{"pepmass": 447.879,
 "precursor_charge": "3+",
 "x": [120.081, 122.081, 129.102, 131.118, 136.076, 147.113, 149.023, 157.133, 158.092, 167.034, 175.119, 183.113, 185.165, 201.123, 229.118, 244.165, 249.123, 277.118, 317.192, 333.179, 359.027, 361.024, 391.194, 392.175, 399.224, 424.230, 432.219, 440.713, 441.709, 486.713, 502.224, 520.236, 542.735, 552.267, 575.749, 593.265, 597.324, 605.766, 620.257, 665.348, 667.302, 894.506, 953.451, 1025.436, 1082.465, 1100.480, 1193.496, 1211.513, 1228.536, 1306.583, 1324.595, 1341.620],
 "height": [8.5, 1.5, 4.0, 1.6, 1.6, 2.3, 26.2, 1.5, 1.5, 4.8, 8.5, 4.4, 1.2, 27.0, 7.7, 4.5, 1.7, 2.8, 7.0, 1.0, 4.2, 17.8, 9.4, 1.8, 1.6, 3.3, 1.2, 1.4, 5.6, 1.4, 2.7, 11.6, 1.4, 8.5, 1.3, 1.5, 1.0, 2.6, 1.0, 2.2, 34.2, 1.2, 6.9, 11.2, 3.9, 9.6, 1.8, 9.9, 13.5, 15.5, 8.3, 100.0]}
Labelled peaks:
mz,ion
175.12,y1
317.19,y3
486.71,y9^2
1100.48,y10
1228.54,y11
1025.44,b9
158.09,y1-NH3
1082.47,y10-H2O
1211.51,y11-NH3
605.77,y11-H2O^2
1341.62,precursor
120.08,Imm-F
Proposed sequence: LQQFQGAVDAAR with a calcium ion in place of two protons (+37.947 Da); the site is not settled (prob. 40%)

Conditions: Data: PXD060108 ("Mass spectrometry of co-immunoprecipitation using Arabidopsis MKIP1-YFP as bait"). The sample was taken from Arabidopsis thaliana. Experimental condition: strain: Col-0; extract: anti-YFP co-immunoprecipitate. Proteins were subjected to digestion with trypsin. Tandem mass spectra were obtained on Q Exactive. Fragment peaks have been charge-reduced to 1+ wherever their charge could be determined.